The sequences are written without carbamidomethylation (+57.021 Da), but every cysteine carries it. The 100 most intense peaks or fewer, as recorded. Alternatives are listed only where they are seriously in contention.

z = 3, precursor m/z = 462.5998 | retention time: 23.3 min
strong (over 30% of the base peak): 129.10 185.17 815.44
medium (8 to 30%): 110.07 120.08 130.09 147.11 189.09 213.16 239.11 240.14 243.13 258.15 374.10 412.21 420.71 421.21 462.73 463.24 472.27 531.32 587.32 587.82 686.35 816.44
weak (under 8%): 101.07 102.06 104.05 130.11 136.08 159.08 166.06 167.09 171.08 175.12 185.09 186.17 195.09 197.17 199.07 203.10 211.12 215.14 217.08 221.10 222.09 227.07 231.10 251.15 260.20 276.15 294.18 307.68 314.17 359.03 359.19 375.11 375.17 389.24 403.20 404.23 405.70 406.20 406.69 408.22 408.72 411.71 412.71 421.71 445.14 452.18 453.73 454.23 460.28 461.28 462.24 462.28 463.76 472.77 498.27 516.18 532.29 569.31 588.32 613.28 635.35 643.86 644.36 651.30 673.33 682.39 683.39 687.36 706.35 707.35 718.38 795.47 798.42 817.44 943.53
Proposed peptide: VITEKPSVQTQR 99%
Mods: none
Error: +7.3 ppm
Matched intensity: 31%
Backbone bonds with an ion: 8 of 11
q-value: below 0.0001
Protein: A-kinase anchor protein 5 (Akap5, D3YVF0)
Organism: Mus musculus
Measured neutral mass: 1384.778 Da
Residues the ladder does not order: T3-E4, S7-V8, T10-Q11
Fragment assignments:
ion	m/z
y(1)	175.12
y(3)	404.23
y(4)	532.29
y(6)	718.38
y(7)	815.44
y(7)^2+	408.22
y(8)	943.53
y(8)^2+	472.27
y(10)^2+	587.32
y(11)^2+	643.86
b(2)	213.16
y(7)-17	798.42
y(11)-17^2+	635.35
a(2)	185.17
int. TEK	359.19
imm Q	101.07
imm E	102.06
a(2) isotope	186.17
y(7)^2+ isotope	408.72
y(8)^2+ isotope	472.77
y(10)^2+ isotope	587.82
y(10)^2+ 2nd isotope	588.32
y(11)^2+ isotope	644.36
y(7) isotope	816.44
y(7) 2nd isotope	817.44

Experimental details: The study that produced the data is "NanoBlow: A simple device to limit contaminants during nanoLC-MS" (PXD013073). The sample was sourced from Mus musculus. Conditions of this sample: material: brain tryptic digest; dose: 100 ng peptide injected. The proteins underwent trypsin digestion. MS instrument: Q Exactive | fragmentation: HCD.